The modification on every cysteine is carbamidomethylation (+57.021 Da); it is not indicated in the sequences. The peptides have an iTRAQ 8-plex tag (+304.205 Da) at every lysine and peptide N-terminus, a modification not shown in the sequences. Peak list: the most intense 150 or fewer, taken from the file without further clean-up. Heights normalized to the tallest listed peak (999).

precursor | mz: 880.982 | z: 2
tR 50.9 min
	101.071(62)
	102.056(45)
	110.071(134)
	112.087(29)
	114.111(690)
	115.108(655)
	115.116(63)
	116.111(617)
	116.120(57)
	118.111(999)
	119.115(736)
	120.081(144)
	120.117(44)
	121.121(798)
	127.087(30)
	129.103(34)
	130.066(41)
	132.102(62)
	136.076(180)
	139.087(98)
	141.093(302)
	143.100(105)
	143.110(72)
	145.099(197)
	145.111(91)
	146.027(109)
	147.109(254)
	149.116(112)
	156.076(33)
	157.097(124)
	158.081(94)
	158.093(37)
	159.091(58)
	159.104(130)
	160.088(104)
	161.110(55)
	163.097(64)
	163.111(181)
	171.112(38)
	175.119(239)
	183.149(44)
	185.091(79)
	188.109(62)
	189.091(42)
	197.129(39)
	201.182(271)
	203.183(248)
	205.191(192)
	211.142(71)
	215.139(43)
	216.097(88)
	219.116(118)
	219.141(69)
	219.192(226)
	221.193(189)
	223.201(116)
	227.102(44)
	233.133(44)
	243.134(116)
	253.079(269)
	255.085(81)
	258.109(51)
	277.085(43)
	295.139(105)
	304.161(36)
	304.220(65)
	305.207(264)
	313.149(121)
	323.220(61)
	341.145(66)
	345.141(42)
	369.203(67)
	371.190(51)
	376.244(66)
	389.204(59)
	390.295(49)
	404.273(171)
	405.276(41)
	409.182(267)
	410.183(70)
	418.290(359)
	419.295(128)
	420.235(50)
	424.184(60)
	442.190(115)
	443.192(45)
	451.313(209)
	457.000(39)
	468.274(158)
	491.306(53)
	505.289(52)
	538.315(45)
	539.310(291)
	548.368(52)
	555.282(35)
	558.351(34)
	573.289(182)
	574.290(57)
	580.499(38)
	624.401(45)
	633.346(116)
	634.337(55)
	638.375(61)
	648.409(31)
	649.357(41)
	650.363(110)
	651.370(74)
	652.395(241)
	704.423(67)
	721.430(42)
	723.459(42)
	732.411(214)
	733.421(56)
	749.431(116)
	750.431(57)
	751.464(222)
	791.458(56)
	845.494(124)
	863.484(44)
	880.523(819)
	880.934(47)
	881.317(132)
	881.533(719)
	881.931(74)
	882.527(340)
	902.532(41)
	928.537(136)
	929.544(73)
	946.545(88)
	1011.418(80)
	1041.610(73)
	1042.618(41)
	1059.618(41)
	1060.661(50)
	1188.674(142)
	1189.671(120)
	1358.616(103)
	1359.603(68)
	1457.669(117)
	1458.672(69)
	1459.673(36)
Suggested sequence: AEQVLTLEPSQEL (90%)
Mods: only the fixed ones | Bonds covered: 10 of 12 | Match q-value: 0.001 | Protein match: VAMP-associated protein (C7M84_004512, A0A423TKA1) | Position in protein: 4-16 | Organism: Penaeus vannamei | Residues whose order the peaks leave open: P9-S10, Q11-E12
Annotation: 101.071 is imm(Q), 102.056 is imm(E), 114.111 is reporter, 115.108 is reporter, 115.116 is reporter, 116.111 is reporter, 116.120 is reporter, 118.111 is reporter, 119.115 is reporter, 120.117 is reporter, 121.121 is reporter, 132.102 is y1, 243.134 is y2-H2O, 371.190 is y3-H2O, 376.244 is b1, 389.204 is y3, 505.289 is b2, 555.282 is y5-H2O, 573.289 is y5, 574.290 is y5 M+1, 633.346 is b3, 704.423 is a4, 732.411 is b4, 733.421 is b4 M+1, 845.494 is b5, 928.537 is b6-H2O, 929.544 is b6-H2O M+1, 946.545 is b6, 1041.610 is b7-H2O, 1042.618 is b7-H2O M+1, 1059.618 is b7, 1188.674 is b8, 1189.671 is b8 M+1

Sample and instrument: Organism of origin: Penaeus vannamei. Experimental condition: material: hepatopancreas; treatment: white spot syndrome virus infection; time: 12 h post infection. Cleaved with trypsin. Instrument = Q Exactive HF.